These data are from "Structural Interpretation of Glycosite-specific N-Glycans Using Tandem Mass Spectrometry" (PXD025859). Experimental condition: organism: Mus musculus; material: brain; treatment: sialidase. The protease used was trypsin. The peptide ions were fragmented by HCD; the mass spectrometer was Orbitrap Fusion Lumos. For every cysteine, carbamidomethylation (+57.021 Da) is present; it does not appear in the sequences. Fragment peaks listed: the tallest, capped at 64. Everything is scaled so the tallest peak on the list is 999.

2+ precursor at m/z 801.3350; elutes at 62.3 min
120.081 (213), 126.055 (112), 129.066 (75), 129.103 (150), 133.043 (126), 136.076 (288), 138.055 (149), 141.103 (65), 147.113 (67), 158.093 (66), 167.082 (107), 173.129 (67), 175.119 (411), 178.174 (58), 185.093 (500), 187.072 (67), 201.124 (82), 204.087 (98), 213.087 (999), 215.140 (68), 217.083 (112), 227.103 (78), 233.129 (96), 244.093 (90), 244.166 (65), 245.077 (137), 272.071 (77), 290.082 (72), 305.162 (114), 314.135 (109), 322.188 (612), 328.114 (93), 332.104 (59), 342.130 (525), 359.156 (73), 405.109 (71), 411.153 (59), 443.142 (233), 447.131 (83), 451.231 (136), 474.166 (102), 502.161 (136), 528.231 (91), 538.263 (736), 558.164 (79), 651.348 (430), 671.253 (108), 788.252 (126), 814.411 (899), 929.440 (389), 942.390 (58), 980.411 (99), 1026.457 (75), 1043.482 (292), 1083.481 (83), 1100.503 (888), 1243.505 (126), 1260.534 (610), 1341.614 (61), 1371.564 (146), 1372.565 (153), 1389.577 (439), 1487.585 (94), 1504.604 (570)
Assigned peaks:
- 120.081: imm F
- 133.043: imm C(cam)
- 136.076: imm Y
- 158.093: y1-NH3
- 173.129: int(IS-CO)
- 175.119: y1
- 185.093: a2
- 201.124: int(IS)
- 213.087: b2
- 217.083: int(SE)
- 245.077: int(DE)
- 272.071: int(EC-H2O)
- 290.082: int(EC)
- 305.162: y2-NH3
- 314.135: a3
- 322.188: y2
- 332.104: int(CGN)
- 342.130: b3
- 405.109: int(DEC)
- 447.131: int(CGND)
- 451.231: y3
- 474.166: a4
- 502.161: b4
- 538.263: y4
- 651.348: y5
- 788.252: b7
- 814.411: y6
- 929.440: y7
- 1026.457: y8-NH3
- 1043.482: y8
- 1083.481: y9-NH3
- 1100.503: y9
- 1243.505: y10-NH3
- 1260.534: y10
- 1371.564: y11-H2O
- 1372.565: y11-H2O isotope
- 1389.577: y11
- 1487.585: y12-NH3
- 1504.604: y12
Leading candidate: PDECGNDYISEFR (confident)
Theoretical neutral mass: 1600.6464 Da
Precursor mass error: +5.7 ppm
Share of listed intensity explained: 83%
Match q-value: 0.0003
Peptide ends: one end was not made by the enzyme
Order taken from the database: none